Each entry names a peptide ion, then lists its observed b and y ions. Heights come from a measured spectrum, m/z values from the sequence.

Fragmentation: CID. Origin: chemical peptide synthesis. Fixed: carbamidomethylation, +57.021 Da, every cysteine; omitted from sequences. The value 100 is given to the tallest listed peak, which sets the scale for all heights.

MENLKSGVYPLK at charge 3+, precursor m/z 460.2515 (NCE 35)
```text
147.11,1 (y1)
179.13,1 (y3++)
260.20,2 (y2)
260.66,2 (y4++)
261.09,13 (b2)
308.66,1 (b5++)
310.19,1 (y5++)
338.71,1 (y6++)
352.18,1 (b6++)
357.25,7 (y3)
375.13,5 (b3)
380.69,1 (b7++)
382.22,4 (y7++)
430.22,1 (b8++)
446.27,5 (y8++)
488.22,4 (b4)
502.81,4 (y9++)
511.75,1 (b9++)
520.31,11 (y4)
559.83,100 (y10++)
560.28,100 (b10++)
616.31,3 (b5)
616.82,2 (b11++)
619.38,2 (y5)
624.35,99 (y11++)
676.40,3 (y6)
703.34,1 (b6)
760.37,1 (b7)
763.43,7 (y7)
859.43,1 (b8)
891.53,1 (y8)
1004.61,1 (y9)
1022.50,1 (b9)
1119.55,1 (b10)
```

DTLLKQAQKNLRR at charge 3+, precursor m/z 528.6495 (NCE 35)
```text
175.12,7 (y1)
217.08,6 (b2)
279.68,2 (y4++)
286.18,1 (b5++)
330.17,9 (b3)
331.22,3 (y2)
343.72,3 (y5++)
350.21,1 (b6++)
407.75,3 (y6++)
443.25,10 (b4)
443.27,10 (y7++)
444.30,6 (y3)
449.75,3 (b8++)
507.30,45 (y8++)
558.35,2 (y4)
571.34,64 (b5)
571.35,64 (y9++)
627.36,2 (b11++)
627.89,100 (y10++)
684.43,33 (y11++)
686.44,5 (y5)
699.40,4 (b6)
705.41,20 (b12++)
734.96,1 (y12++)
770.44,1 (b7)
814.50,1 (y6)
885.54,1 (y7)
898.50,1 (b8)
1013.60,1 (y8)
1026.59,1 (b9)
1253.72,1 (b11)
```

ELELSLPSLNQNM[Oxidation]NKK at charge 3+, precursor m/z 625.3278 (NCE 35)
```text
243.13,5 (b2)
275.21,1 (y2)
372.18,2 (b3)
389.25,1 (y3)
389.70,1 (y6++)
446.72,1 (y7++)
485.26,1 (b4)
503.26,1 (y8++)
536.29,12 (y4)
546.78,2 (y9++)
572.29,1 (b5)
595.30,81 (y10++)
650.33,3 (y5)
651.85,64 (y11++)
685.38,1 (b6)
695.36,100 (y12++)
751.90,31 (y13++)
778.39,1 (y6)
816.42,30 (y14++)
864.44,1 (b15++)
869.46,1 (b8)
872.97,1 (y15++)
892.43,1 (y7)
982.55,1 (b9)
1005.51,1 (y8)
1096.59,1 (b10)
1189.60,1 (y10)
```

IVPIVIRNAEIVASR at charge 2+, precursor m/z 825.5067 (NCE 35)
```text
262.15,2 (y2)
310.21,13 (b3)
333.19,5 (y3)
373.21,1 (y7++)
396.28,1 (b7++)
423.30,7 (b4)
430.24,1 (y8++)
432.26,7 (y4)
453.30,1 (b8++)
488.82,1 (b9++)
508.29,3 (y9++)
522.36,4 (b5)
545.34,59 (y5)
553.34,5 (b10++)
564.83,5 (y10++)
609.88,2 (b11++)
614.36,7 (y11++)
635.45,3 (b6)
659.42,3 (b12++)
670.90,2 (y12++)
674.38,9 (y6)
719.43,100 (y13++)
738.45,3 (b14++)
745.42,15 (y7)
768.96,13 (y14++)
791.55,14 (b7)
859.46,49 (y8)
905.59,4 (b8)
976.63,8 (b9)
1015.56,2 (y9)
1105.67,76 (b10)
1128.65,3 (y10)
1218.76,12 (b11)
1227.72,2 (y11)
1317.83,14 (b12)
1340.80,1 (y12)
1388.86,8 (b13)
1437.85,2 (y13)
1475.89,14 (b14)
```